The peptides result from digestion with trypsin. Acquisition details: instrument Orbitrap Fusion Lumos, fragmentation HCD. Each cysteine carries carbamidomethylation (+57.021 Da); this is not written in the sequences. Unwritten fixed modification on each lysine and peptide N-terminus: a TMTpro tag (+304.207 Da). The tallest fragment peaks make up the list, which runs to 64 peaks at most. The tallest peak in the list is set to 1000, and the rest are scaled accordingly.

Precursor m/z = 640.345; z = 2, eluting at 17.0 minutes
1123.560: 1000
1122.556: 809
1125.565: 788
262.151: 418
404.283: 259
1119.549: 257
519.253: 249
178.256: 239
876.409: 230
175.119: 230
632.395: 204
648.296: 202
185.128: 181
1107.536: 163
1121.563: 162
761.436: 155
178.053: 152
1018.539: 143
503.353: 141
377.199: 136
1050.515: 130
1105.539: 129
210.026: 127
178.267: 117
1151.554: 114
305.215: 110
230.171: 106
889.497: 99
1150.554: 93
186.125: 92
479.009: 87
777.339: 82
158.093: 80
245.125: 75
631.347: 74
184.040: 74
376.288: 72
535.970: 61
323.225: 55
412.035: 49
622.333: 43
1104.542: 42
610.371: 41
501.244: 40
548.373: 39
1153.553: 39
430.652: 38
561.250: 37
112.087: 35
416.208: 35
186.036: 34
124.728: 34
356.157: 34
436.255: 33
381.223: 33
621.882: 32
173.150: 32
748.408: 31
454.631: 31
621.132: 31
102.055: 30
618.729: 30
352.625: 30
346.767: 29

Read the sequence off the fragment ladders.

Precursor neutral mass is 1278.675 Da (m/z 640.345, charge state 2+).

y ions in order from the C-terminus, measured from water plus a proton (19.018):
y1 175.119: +156.101 = R
y2 262.151: +87.032 = S
y4 519.253: +257.102 = possibly A + W, or C(+57.02) + P, or E + Q (order not shown)
y5 648.296: +129.043 = E
y6 777.339: +129.043 = E
y7 876.409: +99.070 = V
Last y ion to MH+: 403.27 = V with the terminal +304.21

b ladder from the N-terminus, baseline proton = 1.007:
b1 404.283: +403.276 = V with the terminal +304.21
b2 503.353: +99.070 = V
b3 632.395: +129.042 = E
b4 761.436: +129.041 = E
b5 889.497: +128.061 = Q
b6 1018.539: +129.042 = E
Going from the last b ion to the whole peptide (MH+ minus water): 243.13 = possibly R + S (order not shown)

Answer: the peptide is VVEEQESR, with calculated mass 1278.674 Da.

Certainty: 0.99
Peaks accounted for: immonium E 102.055; immonium R-NH3 112.087; y1-NH3 158.093; y1 175.119; y2-NH3 245.125; y2 262.151; intact tag 305.215; a1 376.288; b1 404.283; y4-H2O 501.244; b2 503.353; y4 519.253; prec-H2O++ 631.347; b3 632.395; y5 648.296; b4 761.436; y6 777.339; y7 876.409; b5 889.497; b6 1018.539